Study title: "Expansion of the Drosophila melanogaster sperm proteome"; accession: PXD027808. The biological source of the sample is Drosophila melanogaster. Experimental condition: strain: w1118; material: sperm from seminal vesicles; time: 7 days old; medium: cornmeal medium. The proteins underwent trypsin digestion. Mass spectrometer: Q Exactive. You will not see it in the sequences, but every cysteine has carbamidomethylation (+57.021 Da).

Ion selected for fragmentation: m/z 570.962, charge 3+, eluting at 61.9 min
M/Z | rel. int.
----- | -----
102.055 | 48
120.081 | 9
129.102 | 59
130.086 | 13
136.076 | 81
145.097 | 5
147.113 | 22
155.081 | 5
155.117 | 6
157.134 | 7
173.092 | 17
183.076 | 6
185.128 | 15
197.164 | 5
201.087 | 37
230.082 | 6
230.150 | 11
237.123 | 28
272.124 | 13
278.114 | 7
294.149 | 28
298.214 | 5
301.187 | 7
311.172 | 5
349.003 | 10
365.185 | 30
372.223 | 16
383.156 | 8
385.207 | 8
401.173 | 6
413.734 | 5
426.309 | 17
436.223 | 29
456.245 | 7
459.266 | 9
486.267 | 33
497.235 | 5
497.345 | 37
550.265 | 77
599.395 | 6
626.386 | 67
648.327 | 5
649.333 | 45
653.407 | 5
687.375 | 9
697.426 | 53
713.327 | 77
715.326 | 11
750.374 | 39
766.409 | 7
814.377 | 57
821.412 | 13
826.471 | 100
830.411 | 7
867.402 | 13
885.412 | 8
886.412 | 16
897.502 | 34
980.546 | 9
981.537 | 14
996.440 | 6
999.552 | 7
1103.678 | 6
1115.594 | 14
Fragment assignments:
y1+: 147.113
y2+: 294.149
y3+: 365.185
y4+: 436.223
y5+: 550.265
y6+: 713.327
y7+: 814.377
y8+: 885.412
b4+: 426.309
b5+: 497.345
b6+: 626.386
b7+: 697.426
b8+: 826.471
b8++: 413.734
b9+: 897.502
y1-H2O+: 129.102
y1-NH3+: 130.086
y2-CH4SO+: 230.150
y3-CH4SO+: 301.187
y4-CH4SO+: 372.223
y5-CH4SO+: 486.267
y6-CH4SO+: 649.333
y7-CH4SO+: 750.374
y8-CH4SO+: 821.412
y8-H2O+: 867.402
y9-H2O+: 996.440
b10-H2O+: 980.546
b10-NH3+: 981.537
int(AT-CO): 145.097
int(AT-H2O): 155.081
int(LA-CO): 157.134
int(AT): 173.092
int(AE-H2O): 183.076
int(LA): 185.128
int(AE): 201.087
int(AEA): 272.124
int(YN): 278.114
int(LAL): 298.214
int(ALAE): 385.207
immonium E: 102.055
immonium Y: 136.076
ID: KLALAEAEATYNAAM(ox)K (secure)
Mods: oxidation on M15; Explained intensity: 86%; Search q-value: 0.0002; Protein match: Dynein axonemal heavy chain 7 (Dhc36C, A0A6H2EJG3); Protein positions: 2801-2816; Organism: Drosophila melanogaster; Neutral mass: 1709.864 Da; Order not shown by the fragments: K1-L4